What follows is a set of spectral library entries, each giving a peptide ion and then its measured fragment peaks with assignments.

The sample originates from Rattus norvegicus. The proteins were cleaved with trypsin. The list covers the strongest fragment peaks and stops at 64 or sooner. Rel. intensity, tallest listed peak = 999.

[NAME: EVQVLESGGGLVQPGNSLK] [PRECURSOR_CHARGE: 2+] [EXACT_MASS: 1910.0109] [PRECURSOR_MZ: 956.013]
101.071|353 <imm Q>
102.055|38 <a1>
110.071|55
120.081|51
129.066|58
129.102|79 <y1-H2O>
130.086|34 <y1-NH3>
136.075|37
138.055|124
147.076|44
147.112|81 <y1>
168.065|63
169.133|46
183.112|199
185.164|35 <internal VL-CO>
197.128|40
200.139|126 <internal VQ-CO>
201.123|150 <a2>
204.086|72
211.107|181 <b2-H2O>
213.159|54 <internal VL>
228.134|264 <internal VQ>
229.118|79 <b2>
243.133|64 <internal LE>
269.124|89 <internal PGN>
324.190|36 <internal VLE-H2O>
338.145|44
339.165|511 <b3-H2O>
341.217|38 <internal QVL>
342.201|45 <internal VLE>
347.228|54 <y3>
355.197|59
356.156|83 <internal PGNS>
357.176|486 <b3>
370.134|42
410.239|48
428.249|36 <a4>
438.234|150 <b4-H2O>
441.244|35
451.228|59
456.244|159 <b4>
461.270|32 <y4>
469.240|57 <internal PGNSL>
470.258|32 <internal QVLE>
471.253|34
483.219|62
501.228|40
518.293|41 <y5>
551.317|32 <b5-H2O>
569.328|41 <b5>
582.283|34
586.354|32
597.337|58 <y6-H2O>
598.319|78 <y6-NH3>
615.344|999 <y6>
725.392|111 <y7-H2O>
726.376|202 <y7-NH3>
743.404|65 <y7>
842.471|49 <y8>
1069.597|46 <y11>
1126.616|81 <y12>
1213.653|118 <y13>
1342.690|74 <y14>
1455.779|64 <y15>
Conf.: near certain, 99%

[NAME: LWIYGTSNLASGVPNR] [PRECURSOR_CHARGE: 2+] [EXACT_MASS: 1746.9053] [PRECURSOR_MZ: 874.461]
101.072|57
110.072|58
114.067|56
120.081|94
129.102|90
130.065|74
132.081|101
136.076|245 <imm Y>
138.055|65
141.102|588
159.092|214 <imm W>
175.119|190 <y1>
187.087|191
227.175|60
249.160|114
251.162|58
255.149|54
272.176|466 <a2>
300.171|999 <b2>
369.189|122 <y3-NH3>
386.216|371 <y3>
413.255|79 <b3>
441.429|85
542.304|56 <y5>
629.339|158 <y6>
700.374|175 <y7>
813.457|79 <y8>
1014.537|128 <y10>
1115.578|91 <y11>
1172.603|408 <y12>
1335.665|401 <y13>
1448.756|148 <y14>
Conf.: near certain, 99%

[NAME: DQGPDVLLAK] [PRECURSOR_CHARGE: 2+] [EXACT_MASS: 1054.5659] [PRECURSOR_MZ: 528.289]
104.053|123
110.071|95
115.050|94
120.081|181
124.112|56
127.086|62
129.066|96
129.102|258 <y1-H2O>
130.065|123
130.086|189 <y1-NH3>
133.060|999
136.075|249
143.117|397
147.112|293 <y1>
155.081|51
169.133|669
171.112|73
171.149|97
173.128|127
175.118|143
181.060|68
184.071|83
201.123|102 <y2-NH3>
209.055|148
210.039|67
213.086|129
216.097|50 <a2>
217.136|233
218.149|241 <y2>
226.081|93 <b2-H2O>
227.066|258 <b2-NH3>
227.175|54
229.092|85
244.092|274 <b2>
245.132|53
249.159|108
255.144|193
270.107|156 <internal GPD>
272.171|194
301.113|59 <b3>
312.154|153 <internal PDV>
331.233|180 <y3>
341.180|92
369.176|73 <internal GPDV>
376.160|95
425.238|63 <internal PDVL>
435.234|72
437.238|66
444.317|148 <y4>
454.264|102
482.260|78
543.385|82 <y5>
567.349|59
582.302|81
658.409|56 <y6>
668.334|71
684.300|65
696.344|59
755.464|77 <y7>
781.416|75
793.358|64
810.386|215
812.483|169 <y8>
941.424|88
Conf.: near certain, 99%

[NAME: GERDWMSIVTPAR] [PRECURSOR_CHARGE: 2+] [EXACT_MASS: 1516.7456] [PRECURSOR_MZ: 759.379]
101.071|78
102.055|88 <imm E>
107.049|39
110.071|217
112.087|63 <imm R-NH3>
114.066|200
115.087|101
116.071|78
120.081|375
129.066|36
129.102|322
130.050|61
130.065|55
130.086|96
133.043|50
136.076|214
141.066|47
141.102|39
143.118|42
147.112|93
155.081|33
157.097|40
158.092|48 <y1-NH3>
159.076|53 <a2>
159.091|121 <imm W>
169.097|43
171.076|50
173.128|47
175.119|326 <y1>
175.148|46
177.102|33
181.049|35
183.113|37
183.149|40
186.124|43
187.071|59 <b2>
197.128|45
201.123|89
203.102|34
207.065|143
207.113|43
215.139|36
216.113|46
226.118|35
228.134|57
229.108|34
231.097|44
232.140|34
235.107|44
255.065|999
263.139|38
269.138|72
326.183|106 <y3-NH3>
330.181|414
343.209|56 <y3>
361.181|39
431.097|58
458.199|57 <b4>
737.366|44
743.440|76 <y7>
874.480|58 <y8>
1060.564|49 <y9>
1175.574|51
1315.640|35
Conf.: near certain, 99%

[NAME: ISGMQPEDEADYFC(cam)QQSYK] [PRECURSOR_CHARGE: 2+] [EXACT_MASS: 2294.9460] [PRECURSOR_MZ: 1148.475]
101.071|638 <imm Q>
104.053|902 <imm M>
113.071|309
120.081|195 <imm F>
126.055|185
129.102|270 <y1-H2O>
130.086|199 <y1-NH3>
133.043|137 <imm C(cam)>
136.075|365 <imm Y>
138.055|542
147.112|365 <y1>
149.074|128
161.074|275 <internal GM-CO>
162.054|244
168.065|183
173.128|171 <a2>
183.112|121 <b2-H2O>
189.069|401 <internal GM>
199.107|222 <internal PE-CO>
201.123|235 <b2>
204.086|296
209.091|158 <internal PE-H2O>
227.102|297 <internal PE>
231.079|161
240.133|999 <b3-H2O>
245.076|156 <internal ED>
258.144|935 <b3>
260.105|436 <internal MQ>
275.170|107
276.100|491 <internal SGM>
289.095|199 <internal C(cam)Q>
293.127|288
310.175|206 <y2>
313.186|764
317.127|185 <internal GMQ>
342.128|485 <internal PED>
351.165|111
361.189|278 <a4>
369.175|136
389.183|218 <b4>
397.207|370 <y3>
404.158|572 <internal SGMQ>
406.211|237
417.153|185 <internal C(cam)QQ>
443.174|105
453.160|183
471.170|275 <internal YFC(cam)>
472.220|104
508.237|145 <y4-NH3>
517.244|144 <b5>
525.265|172 <y4>
542.206|196 <internal PEDEA>
636.296|157 <y5-NH3>
639.221|117
653.323|179 <y5>
657.234|381 <internal PEDEAD>
813.352|539 <y6>
960.421|355 <y7>
1123.483|361 <y8>
1238.517|219 <y9>
1309.545|162 <y10>
1438.593|125 <y11>
1553.618|123 <y12>
1779.711|302 <y14>
Conf.: near certain, 99%